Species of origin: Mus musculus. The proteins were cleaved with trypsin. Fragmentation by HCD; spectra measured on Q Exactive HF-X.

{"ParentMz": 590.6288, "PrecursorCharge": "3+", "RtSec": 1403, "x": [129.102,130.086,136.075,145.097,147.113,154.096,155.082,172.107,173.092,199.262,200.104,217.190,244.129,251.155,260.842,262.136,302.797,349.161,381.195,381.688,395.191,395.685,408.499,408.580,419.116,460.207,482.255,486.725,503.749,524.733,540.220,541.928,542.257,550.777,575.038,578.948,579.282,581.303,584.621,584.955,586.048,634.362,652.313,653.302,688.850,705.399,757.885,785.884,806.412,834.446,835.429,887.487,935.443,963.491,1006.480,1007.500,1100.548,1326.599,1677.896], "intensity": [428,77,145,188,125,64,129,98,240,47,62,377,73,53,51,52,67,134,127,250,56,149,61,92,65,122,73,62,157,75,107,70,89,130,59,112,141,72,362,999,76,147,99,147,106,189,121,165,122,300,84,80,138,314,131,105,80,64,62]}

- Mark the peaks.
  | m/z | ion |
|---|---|
| 147.113 | y(1) +K |
| 634.362 | y(5) |
| 705.399 | y(6) +A |
| 834.446 | y(7) +E |
| 963.491 | y(8) +E |
| 482.255 | y(8)^2+ |
| 1100.548 | y(9) +H |
| 550.777 | y(9)^2+ |
| 688.850 | y(11)^2+ +YL |
| 785.884 | y(13)^2+ +GH |
| 200.104 | b(2) +QA |
| 129.102 | y(1)-H2O |
| 130.086 | y(1)-NH3 |
| 542.257 | y(9)-NH3^2+ |
| 540.220 | b(5)-NH3 |
| 652.313 | b(6)-H2O |
| 653.302 | b(6)-NH3 |
| 395.191 | b(7)-H2O^2+ |
| 395.685 | b(7)-NH3^2+ |
| 460.207 | b(8)-NH3^2+ |
| 524.733 | b(9)-NH3^2+ |
| 172.107 | a(2) |
| 584.621 | p-H2O^3+ |
| 584.955 | p-NH3^3+ |
| 136.075 | imm. Y |

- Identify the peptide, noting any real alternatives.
  QAGHYLHEEAARYPK (prob. 0.99)